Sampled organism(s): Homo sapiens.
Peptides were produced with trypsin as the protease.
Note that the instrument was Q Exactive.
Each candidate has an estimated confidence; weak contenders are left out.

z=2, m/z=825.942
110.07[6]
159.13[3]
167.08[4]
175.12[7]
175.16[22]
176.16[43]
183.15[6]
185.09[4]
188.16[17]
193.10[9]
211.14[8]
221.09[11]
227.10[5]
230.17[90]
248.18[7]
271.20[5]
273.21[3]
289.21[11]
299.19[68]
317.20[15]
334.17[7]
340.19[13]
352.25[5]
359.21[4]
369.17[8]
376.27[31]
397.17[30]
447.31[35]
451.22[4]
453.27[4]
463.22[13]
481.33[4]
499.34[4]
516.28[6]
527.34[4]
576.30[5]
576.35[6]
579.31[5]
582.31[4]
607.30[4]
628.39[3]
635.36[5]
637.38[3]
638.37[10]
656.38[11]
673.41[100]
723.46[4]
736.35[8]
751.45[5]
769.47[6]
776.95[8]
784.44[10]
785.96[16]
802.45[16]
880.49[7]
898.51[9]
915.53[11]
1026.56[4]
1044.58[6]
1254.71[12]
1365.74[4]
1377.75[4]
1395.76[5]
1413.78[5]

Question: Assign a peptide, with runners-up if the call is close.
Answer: {"(tmt)-S(ph)PLELEPEAK(tmt)": 0.99}

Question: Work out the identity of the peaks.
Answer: 183.15 = PL-CO internal | 211.14 = PL internal | 227.10 = EP internal | 230.17 = tag ion | 340.19 = PLE internal | 369.17 = a1+ | 376.27 = y1+ | 397.17 = b1+ | 447.31 = y2+ | 453.27 = PLEL internal | 576.35 = y3+ | 579.31 = a3+ | 582.31 = PLELE internal | 607.30 = b3+ | 638.37 = b4-H3PO4+ | 656.38 = y4-NH3+ | 673.41 = y4+ | 736.35 = b4+ | 751.45 = b5-H3PO4+ | 776.95 = p-H3PO4++ | 784.44 = y5-H2O+ | 802.45 = y5+ | 880.49 = b6-H3PO4+ | 898.51 = y6-NH3+ | 915.53 = y6+ | 1026.56 = y7-H2O+ | 1044.58 = y7+ | 1254.71 = y9+

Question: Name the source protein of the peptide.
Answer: DNA damage-binding protein 2 (DDB2, Q92466), residues 26 to 35.

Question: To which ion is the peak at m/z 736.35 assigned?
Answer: m/z: 736.35 | Ion: b4+ | Description: the first 4 residues (SPLE), charge 1+